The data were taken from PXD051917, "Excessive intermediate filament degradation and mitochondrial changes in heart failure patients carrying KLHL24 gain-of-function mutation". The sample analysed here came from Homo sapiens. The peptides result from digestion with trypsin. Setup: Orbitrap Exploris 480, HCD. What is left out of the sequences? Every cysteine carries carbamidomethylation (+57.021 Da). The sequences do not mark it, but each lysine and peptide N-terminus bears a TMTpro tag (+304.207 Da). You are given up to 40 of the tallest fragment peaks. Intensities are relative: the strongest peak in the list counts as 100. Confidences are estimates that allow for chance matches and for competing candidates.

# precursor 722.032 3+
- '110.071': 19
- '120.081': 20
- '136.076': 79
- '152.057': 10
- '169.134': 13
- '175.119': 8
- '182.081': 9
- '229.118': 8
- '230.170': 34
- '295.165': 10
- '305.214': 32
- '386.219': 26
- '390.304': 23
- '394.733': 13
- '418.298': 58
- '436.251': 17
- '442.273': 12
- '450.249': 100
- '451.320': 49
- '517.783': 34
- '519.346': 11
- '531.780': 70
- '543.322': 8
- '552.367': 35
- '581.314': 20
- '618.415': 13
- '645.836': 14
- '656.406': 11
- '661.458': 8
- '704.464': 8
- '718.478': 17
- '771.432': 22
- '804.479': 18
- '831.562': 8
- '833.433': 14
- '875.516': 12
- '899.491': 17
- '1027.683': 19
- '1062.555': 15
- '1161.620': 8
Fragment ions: 182.081 y1 +Y; 295.165 y2 +L; 442.273 b1 +H; 543.322 b2 +T; 656.406 b3 +L; 771.432 b4 +D; 386.219 b4(2+); 899.491 b5 +Q; 450.249 b5(2+); 1062.555 b6 +Y; 531.780 b6(2+); 1161.620 b7 +V; 581.314 b7(2+); 645.836 b8(2+) +E; 229.118 internal LD; 110.071 immonium H; 136.076 immonium Y; 305.214 tag ion
Rank 1: HTLDQYVESDYTLLY, confident, 99%
Chemical formula: C93[13C]7H147N19[15N]2O32; Monoisotopic mass: 2163.0697 Da; Share of listed intensity explained: 52%; Cleavages seen: 10 of 14; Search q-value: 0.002; Protein's organism: Homo sapiens; Neutral mass: 2163.074 Da; Peptide ends: one end was not made by the enzyme; Order not shown by the fragments: S9-L13